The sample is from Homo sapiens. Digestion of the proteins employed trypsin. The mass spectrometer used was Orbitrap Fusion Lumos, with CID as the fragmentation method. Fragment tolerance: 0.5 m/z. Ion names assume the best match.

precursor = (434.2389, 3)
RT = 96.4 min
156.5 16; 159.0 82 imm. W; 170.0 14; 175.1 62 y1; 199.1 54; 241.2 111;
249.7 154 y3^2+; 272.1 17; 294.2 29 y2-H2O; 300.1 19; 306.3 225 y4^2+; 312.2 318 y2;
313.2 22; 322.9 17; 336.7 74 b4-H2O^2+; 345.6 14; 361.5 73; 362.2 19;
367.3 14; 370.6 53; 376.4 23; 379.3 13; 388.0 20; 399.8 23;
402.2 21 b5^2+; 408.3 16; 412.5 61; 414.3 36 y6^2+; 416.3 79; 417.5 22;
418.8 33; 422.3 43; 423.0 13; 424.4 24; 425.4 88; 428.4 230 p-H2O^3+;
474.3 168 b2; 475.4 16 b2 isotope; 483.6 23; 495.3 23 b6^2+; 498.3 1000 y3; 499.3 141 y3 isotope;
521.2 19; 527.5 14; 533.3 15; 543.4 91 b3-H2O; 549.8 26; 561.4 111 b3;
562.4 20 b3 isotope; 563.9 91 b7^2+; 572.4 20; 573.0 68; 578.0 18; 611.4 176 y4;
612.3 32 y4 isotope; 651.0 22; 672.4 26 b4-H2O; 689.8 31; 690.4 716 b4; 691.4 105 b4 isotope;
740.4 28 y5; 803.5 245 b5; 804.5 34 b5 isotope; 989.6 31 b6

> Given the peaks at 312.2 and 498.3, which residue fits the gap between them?
The distance between the peaks is 186.1, which fits the residue mass of tryptophan (W), 186.1.

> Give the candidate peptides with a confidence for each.
[+229.1629]-MLSEIWHR (0.99)